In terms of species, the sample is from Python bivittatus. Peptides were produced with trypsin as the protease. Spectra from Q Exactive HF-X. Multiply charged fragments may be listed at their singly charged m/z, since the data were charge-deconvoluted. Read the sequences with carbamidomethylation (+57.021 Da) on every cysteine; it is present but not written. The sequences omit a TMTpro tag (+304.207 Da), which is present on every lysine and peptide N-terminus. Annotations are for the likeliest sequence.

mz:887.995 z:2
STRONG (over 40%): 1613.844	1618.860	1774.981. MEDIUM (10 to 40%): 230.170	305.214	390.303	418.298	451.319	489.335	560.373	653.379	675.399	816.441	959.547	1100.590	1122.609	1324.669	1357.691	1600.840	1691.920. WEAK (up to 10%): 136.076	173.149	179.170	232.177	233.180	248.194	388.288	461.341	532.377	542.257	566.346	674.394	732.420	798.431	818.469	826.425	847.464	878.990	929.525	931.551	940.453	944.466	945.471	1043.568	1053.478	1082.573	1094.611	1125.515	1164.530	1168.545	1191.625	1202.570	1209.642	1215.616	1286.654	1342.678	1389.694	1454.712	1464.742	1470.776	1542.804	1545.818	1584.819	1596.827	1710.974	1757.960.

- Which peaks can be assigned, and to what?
  y1 451.319 | y2 566.346 | y3 653.379 | y4 816.441 | y5 929.525 | y6 1043.568 | y7 1100.590 | y8 1215.616 | y9 1286.654 | y10 1357.691 | b1 418.298 | b2 489.335 | b3 560.373 | b4 675.399 | b5 732.420 | b7 959.547 | b8 1122.609 | b9 1209.642 | b10 1324.669 | y4-H2O 798.431 | y7-H2O 1082.573 | b9-H2O 1191.625 | a1 390.303 | a2 461.341 | a3 532.377 | a7 931.551 | a8 1094.611 | p-H2O(2+) 878.990 | p 1774.981 | imm Y 136.076 | cleaved tag 305.214

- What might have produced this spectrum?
  LAADGNIYSDK
Probability correct: 0.99

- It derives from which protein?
  Spectrin beta chain, erythrocytic-like (LOC103067093, A0A9F2WA83), residues 955 to 965.

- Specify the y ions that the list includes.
  y1, y2, y3, y4, y5, y6, y7, y8, y9 and y10.

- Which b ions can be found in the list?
  b1, b2, b3, b4, b5, b7, b8, b9 and b10.